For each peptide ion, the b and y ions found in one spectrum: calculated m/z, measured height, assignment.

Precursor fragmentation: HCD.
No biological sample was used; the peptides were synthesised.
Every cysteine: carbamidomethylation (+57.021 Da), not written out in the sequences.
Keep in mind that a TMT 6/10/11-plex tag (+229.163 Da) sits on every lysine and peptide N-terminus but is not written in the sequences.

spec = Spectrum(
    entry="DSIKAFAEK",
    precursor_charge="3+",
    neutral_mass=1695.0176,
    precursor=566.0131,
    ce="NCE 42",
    mass_to_charge=np.array([1120.677, 973.608, 902.571, 794.461, 723.424, 676.421, 660.882, 632.905, 596.361, 576.355, 560.842, 545.313, 505.318, 487.308, 451.789, 432.229, 376.276, 345.197]),
    h=np.array([3, 5, 4, 51, 56, 54, 25, 12, 26, 100, 44, 43, 46, 49, 42, 73, 93, 100]),
    assignment=["b(6)", "b(5)", "b(4)", "y(5)", "y(4)", "y(8)++", "b(8)++", "y(7)++", "b(7)++", "y(3)", "b(6)++", "b(3)", "y(2)", "b(5)++", "b(4)++", "b(2)", "y(1)", "b(1)"]
)

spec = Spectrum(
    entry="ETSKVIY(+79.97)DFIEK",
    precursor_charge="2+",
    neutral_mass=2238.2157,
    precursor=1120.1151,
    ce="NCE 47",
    mass_to_charge=np.array([1359.733, 1116.703, 1003.619, 904.550, 880.498, 765.471, 737.883, 618.402, 558.855, 547.292, 505.318, 460.260, 376.276, 359.213]),
    h=np.array([3, 9, 28, 61, 7, 27, 8, 22, 6, 34, 57, 42, 100, 75]),
    assignment=["b(7)", "b(6)", "b(5)", "b(4)", "y(5)", "y(4)", "b(8)++", "y(3)", "b(6)++", "b(3)", "y(2)", "b(2)", "y(1)", "b(1)"]
)

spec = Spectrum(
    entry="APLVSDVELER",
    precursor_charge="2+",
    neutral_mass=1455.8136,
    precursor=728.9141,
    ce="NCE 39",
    mass_to_charge=np.array([1282.709, 1156.621, 1153.667, 1059.568, 1040.583, 946.484, 911.540, 847.416, 812.472, 760.384, 697.445, 645.357, 610.413, 578.814, 546.288, 511.344, 417.246, 398.260, 304.162, 301.207, 175.119]),
    h=np.array([5, 67, 3, 7, 15, 12, 7, 14, 41, 4, 5, 62, 16, 2, 4, 21, 26, 5, 4, 100, 51]),
    assignment=["b(10)", "y(10)", "b(9)", "y(9)", "b(8)", "y(8)", "b(7)", "y(7)", "b(6)", "y(6)", "b(5)", "y(5)", "b(4)", "y(10)++", "y(4)", "b(3)", "y(3)", "b(2)", "y(2)", "b(1)", "y(1)"]
)

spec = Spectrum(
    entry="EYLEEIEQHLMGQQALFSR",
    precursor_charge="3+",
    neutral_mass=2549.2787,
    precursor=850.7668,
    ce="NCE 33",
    mass_to_charge=np.array([1287.663, 1263.631, 1150.604, 1135.572, 1071.541, 1037.520, 1014.999, 1006.529, 979.480, 915.451, 906.479, 893.445, 849.458, 822.911, 764.403, 757.390, 721.399, 700.848, 644.335, 635.360, 593.341, 409.219, 359.213, 262.151, 175.119]),
    h=np.array([20, 50, 57, 41, 8, 100, 8, 24, 9, 13, 80, 68, 12, 37, 20, 45, 16, 90, 27, 10, 15, 16, 7, 12, 15]),
    assignment=["y(11)", "b(8)", "y(10)", "b(7)", "b(16)++", "y(9)", "b(15)++", "b(6)", "b(14)++", "b(13)++", "y(8)", "b(5)", "y(7)", "b(11)++", "b(4)", "b(10)++", "y(6)", "b(9)++", "y(11)++", "b(3)", "y(5)", "y(3)", "b(1)", "y(2)", "y(1)"]
)

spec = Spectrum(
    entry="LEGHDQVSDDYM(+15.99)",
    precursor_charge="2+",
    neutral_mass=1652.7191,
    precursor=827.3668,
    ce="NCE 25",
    mass_to_charge=np.array([1488.680, 1325.617, 1210.590, 1182.437, 1095.563, 1008.531, 988.356, 909.463, 873.329, 781.404, 744.844, 666.377, 663.312, 646.202, 605.799, 559.170, 548.285, 529.318, 504.769, 472.297, 455.235, 444.144, 343.254, 329.117, 166.053]),
    h=np.array([6, 21, 11, 2, 9, 38, 2, 14, 3, 15, 64, 9, 100, 19, 17, 5, 7, 2, 18, 4, 14, 6, 1, 26, 14]),
    assignment=["b(11)", "b(10)", "b(9)", "y(10)", "b(8)", "b(7)", "y(8)", "b(6)", "y(7)", "b(5)", "b(11)++", "b(4)", "b(10)++", "y(5)", "b(9)++", "y(4)", "b(8)++", "b(3)", "b(7)++", "b(2)", "b(6)++", "y(3)", "b(1)", "y(2)", "y(1)"]
)

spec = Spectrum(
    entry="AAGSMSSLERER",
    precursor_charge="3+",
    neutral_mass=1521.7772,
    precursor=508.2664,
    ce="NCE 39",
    mass_to_charge=np.array([1063.529, 934.487, 876.453, 821.402, 789.421, 734.370, 702.389, 674.840, 647.338, 611.796, 610.319, 589.305, 576.277, 547.767, 516.298, 504.251, 460.263, 438.730, 429.266, 395.214, 372.244, 351.698, 304.162, 301.207, 295.156, 230.635, 175.119]),
    h=np.array([2, 2, 4, 8, 3, 9, 3, 19, 33, 21, 11, 4, 9, 4, 100, 4, 7, 8, 28, 7, 10, 6, 14, 15, 3, 37, 67]),
    assignment=["b(9)", "b(8)", "y(7)", "b(7)", "y(6)", "b(6)", "y(5)", "b(11)++", "b(5)", "y(11)++", "b(10)++", "y(4)", "y(10)++", "y(9)++", "b(4)", "y(8)++", "y(3)", "y(7)++", "b(3)", "y(6)++", "b(2)", "y(5)++", "y(2)", "b(1)", "y(4)++", "y(3)++", "y(1)"]
)